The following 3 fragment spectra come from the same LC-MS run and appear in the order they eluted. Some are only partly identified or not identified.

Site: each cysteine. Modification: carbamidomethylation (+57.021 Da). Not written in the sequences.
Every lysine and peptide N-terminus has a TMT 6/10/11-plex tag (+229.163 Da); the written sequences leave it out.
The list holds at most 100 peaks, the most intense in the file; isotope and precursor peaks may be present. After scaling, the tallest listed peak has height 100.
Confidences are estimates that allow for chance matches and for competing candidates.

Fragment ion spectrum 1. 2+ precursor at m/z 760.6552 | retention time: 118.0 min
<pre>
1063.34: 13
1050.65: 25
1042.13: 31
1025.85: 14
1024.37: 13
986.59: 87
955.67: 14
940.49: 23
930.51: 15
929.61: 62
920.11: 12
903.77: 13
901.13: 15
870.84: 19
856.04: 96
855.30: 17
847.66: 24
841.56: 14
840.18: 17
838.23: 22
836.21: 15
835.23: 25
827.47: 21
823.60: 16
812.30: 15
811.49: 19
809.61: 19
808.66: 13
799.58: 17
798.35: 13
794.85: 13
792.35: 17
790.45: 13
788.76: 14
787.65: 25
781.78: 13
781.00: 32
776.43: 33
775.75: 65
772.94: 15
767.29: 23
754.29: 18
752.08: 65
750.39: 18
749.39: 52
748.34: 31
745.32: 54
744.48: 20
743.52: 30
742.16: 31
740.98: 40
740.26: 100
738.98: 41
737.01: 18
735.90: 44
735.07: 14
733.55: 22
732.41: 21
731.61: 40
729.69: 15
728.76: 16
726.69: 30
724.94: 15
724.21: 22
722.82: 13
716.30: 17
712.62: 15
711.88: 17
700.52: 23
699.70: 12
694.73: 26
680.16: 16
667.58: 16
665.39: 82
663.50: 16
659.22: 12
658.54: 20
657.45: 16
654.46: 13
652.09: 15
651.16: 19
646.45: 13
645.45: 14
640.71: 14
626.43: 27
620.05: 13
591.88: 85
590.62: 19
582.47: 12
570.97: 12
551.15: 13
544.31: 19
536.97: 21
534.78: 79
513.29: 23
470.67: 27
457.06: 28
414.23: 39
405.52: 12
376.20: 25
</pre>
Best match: none found

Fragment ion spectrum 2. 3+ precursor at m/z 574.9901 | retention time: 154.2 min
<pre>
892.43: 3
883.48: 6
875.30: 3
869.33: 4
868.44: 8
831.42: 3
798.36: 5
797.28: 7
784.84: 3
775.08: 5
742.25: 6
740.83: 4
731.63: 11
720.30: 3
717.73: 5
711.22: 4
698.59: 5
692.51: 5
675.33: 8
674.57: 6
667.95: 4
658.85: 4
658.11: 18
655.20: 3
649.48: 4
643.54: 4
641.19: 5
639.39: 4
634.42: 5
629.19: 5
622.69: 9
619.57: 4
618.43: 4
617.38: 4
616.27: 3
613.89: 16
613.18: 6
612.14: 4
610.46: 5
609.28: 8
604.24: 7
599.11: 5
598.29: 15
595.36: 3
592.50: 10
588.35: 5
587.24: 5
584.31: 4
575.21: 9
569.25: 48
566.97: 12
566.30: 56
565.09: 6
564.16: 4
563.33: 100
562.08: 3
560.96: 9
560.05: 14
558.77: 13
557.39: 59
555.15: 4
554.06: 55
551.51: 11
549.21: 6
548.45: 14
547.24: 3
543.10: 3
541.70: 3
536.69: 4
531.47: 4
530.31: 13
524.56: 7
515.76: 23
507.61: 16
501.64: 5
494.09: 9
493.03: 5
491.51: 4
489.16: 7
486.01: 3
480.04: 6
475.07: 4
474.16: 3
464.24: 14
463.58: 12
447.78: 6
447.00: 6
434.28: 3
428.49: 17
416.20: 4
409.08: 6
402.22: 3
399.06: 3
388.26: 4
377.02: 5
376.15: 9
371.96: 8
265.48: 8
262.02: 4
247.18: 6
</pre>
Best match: TIGQILASTEAFSR
Confidence: 90%
Other contenders: none close
Calculated monoisotopic mass: 1721.9515 Da
Precursor mass error: -1.7 ppm
Matched intensity: 18%
Bonds covered: 8 of 13
Fragment matches: 371.96 is b5 2+, 428.49 is b6 2+, 464.24 is b7 2+, 507.61 is b8 2+, 569.25 is prec-H2O 3+, 609.28 is y5, 622.69 is b10 2+, 658.11 is b11 2+, 731.63 is b12 2+, 797.28 is y7, 868.44 is y8, 869.33 is y8 isotope

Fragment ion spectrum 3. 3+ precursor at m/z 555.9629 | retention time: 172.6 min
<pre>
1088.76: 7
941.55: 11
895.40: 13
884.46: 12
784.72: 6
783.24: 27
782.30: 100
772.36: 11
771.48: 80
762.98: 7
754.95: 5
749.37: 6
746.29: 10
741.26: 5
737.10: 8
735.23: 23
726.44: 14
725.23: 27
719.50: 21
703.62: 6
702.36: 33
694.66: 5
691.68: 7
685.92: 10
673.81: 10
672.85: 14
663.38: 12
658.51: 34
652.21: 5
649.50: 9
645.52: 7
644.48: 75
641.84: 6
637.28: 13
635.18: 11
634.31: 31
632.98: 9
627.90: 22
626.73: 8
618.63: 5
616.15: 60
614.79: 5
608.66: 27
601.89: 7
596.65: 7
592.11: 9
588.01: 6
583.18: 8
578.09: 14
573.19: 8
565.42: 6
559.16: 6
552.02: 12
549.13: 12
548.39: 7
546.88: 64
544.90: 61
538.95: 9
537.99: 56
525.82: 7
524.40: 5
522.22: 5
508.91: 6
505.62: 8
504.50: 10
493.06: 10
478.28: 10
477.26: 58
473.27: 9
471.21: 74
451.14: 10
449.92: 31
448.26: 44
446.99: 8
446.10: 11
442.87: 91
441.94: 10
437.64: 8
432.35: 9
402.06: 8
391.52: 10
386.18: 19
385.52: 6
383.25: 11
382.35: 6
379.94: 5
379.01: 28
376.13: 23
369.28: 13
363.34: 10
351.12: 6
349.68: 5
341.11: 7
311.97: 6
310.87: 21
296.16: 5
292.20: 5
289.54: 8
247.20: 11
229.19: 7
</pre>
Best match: none found

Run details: Sample source (organism): Homo sapiens. Proteolytic enzyme: trypsin. The measurements used Orbitrap Fusion as the mass spectrometer and CID for fragmentation. The fragment scans are low resolution (about ±0.5 m/z).